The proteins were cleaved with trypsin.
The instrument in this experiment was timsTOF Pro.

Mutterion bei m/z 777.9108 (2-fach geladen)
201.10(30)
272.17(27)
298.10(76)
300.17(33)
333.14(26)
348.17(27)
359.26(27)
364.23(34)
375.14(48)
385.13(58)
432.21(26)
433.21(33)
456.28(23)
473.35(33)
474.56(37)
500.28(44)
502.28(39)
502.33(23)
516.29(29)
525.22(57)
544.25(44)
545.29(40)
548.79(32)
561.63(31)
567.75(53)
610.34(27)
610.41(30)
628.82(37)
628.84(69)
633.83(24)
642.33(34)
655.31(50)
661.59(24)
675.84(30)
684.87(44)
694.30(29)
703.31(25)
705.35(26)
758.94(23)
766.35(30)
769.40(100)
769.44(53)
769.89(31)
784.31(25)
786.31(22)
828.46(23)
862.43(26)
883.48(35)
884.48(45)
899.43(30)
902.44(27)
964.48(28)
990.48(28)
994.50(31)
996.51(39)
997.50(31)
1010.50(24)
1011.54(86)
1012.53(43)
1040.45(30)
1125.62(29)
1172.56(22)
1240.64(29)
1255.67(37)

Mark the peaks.
300.17: b2; 359.26: y3; 684.87: y11++; 769.40: prec-NH3++; 769.44: y6; 883.48: y7; 994.50: y8-NH3; 1011.54: y8; 1255.67: y10

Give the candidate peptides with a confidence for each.
* WLMLQNC(+57.02)HLLVK - confident, 99%

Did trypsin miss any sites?
None present.

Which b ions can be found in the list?
b2.